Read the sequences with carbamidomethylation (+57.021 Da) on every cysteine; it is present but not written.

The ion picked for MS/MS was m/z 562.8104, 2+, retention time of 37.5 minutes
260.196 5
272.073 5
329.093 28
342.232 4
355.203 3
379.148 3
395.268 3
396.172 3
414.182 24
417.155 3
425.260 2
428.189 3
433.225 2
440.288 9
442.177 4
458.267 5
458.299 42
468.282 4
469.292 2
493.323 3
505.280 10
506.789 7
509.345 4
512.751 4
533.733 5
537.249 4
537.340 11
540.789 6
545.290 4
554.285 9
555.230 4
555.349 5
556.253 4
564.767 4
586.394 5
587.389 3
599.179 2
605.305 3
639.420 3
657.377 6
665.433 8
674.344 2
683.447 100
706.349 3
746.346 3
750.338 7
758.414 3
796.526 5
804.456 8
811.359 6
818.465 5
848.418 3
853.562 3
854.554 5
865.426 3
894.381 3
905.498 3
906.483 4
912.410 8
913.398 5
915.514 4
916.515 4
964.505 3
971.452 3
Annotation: 260.196: y2 +IK, 458.299: y4 +PT, 586.394: y5 +K, 683.447: y6 +P, 342.232: y6^2, 796.526: y7 +I, 853.562: y8 +G, 272.073: b2 +CQ(-nh3), 329.093: b3 +G, 442.177: b4 +I, 865.426: b8, 440.288: y4-18, 665.433: y6-18, 414.182: a4, 537.340: internal-PKPTI
Match: CQ(-nh3)GIPKPTIK, 90%
Mods: ammonia loss on Q2 | Theoretical neutral mass: 1123.6060 Da | Mass error: +0.2 ppm | Share of listed intensity explained: 56% | Observed mass: 1123.606 Da

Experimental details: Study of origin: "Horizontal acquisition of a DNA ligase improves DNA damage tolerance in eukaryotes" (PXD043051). Derived from Adineta vaga. The sample: material: whole animal soluble protein extract. Peptides were produced with trypsin as the protease. MS/MS acquired on timsTOF Pro.